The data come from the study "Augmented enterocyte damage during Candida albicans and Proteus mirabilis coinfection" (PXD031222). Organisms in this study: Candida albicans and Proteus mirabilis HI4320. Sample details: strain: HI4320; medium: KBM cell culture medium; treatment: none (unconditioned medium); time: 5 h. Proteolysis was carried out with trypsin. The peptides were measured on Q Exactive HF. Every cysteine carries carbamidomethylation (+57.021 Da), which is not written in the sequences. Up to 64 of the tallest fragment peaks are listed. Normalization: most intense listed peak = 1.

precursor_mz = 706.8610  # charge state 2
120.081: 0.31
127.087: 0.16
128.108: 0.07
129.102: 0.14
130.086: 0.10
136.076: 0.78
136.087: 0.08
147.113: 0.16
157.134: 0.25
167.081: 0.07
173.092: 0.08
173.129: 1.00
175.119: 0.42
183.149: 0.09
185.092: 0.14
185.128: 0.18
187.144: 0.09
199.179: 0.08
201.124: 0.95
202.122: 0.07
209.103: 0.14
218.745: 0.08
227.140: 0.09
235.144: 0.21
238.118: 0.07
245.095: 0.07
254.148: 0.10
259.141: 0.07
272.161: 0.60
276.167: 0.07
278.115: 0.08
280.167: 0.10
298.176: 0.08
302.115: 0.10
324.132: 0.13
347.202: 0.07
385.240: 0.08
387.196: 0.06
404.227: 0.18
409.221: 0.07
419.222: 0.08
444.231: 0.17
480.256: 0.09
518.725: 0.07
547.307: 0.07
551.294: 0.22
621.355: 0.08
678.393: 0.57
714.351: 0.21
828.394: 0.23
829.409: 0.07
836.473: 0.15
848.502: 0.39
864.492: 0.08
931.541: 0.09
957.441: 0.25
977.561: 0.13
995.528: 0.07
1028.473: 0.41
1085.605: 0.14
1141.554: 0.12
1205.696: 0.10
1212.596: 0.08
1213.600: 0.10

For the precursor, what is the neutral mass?
1411.707 Da, obtained as 2 × (m/z − 1.00728).

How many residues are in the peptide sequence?
Its length is 13 residues.

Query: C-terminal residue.
That is arginine (R).

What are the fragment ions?
y1	175.12
y2	276.17
y3	347.20
y4	404.23
y5	551.29
y6	714.35
y7	828.39
y8	957.44
y9	1028.47
y10	1141.55
y11	1212.60
b2	201.12
b3	272.16
b4	385.24
y2-NH3	259.14
y4-NH3	387.20
b3-H2O	254.15
a2	173.13
int. LA-CO	157.13
int. AT	173.09
int. LA	185.13
int. NY	278.12
imm(F)	120.08
imm(Y)	136.08
y11 isotope	1213.60

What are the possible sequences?
SLALAENYFGATR [firm, 99%]

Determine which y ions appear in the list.
y1, y2, y3, y4, y5, y6, y7, y8, y9, y10 and y11.

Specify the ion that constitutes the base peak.
The ion at m/z 173.129 is a2, corresponding to the first 2 residues (SL), charge 1+, minus CO.

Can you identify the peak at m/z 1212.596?
The peak at m/z 1212.596 is assigned to y11, which represents the last 11 residues (ALAENYFGATR), charge 1+.

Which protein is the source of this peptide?
N-acetylglucosamine regulatory protein (nagC, B4ESI8, Proteus mirabilis), residues 201 to 213.